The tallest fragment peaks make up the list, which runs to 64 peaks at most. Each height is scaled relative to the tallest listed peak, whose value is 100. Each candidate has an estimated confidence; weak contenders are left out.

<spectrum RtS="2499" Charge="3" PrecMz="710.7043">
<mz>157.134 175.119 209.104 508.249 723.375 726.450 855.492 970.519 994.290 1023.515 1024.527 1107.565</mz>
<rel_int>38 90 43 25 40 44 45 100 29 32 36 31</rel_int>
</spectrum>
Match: PRSPLGDTQAHDEPLLVER, 90%
Monoisotopic mass: 2129.0865 Da | Precursor error: +2.1 ppm | Explained intensity: 83% | Order not fixed by the main ion series: P1-D7, T8-A10, P14-E18
Peak identities: y1 (175.119), internal AH (209.104), b7 (723.375), y6 (726.450), y7 (855.492), y8 (970.519), b10 (1023.515), b10 13C (1024.527), y9 (1107.565)

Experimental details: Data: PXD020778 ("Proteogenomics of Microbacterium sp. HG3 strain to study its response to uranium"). Source organism: Microbacterium sp. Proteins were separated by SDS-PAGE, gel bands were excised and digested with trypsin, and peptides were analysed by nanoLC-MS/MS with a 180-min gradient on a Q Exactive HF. Experimental condition: strain: HG3. Protein cleavage by trypsin. Mass spectrometer used: Q Exactive HF.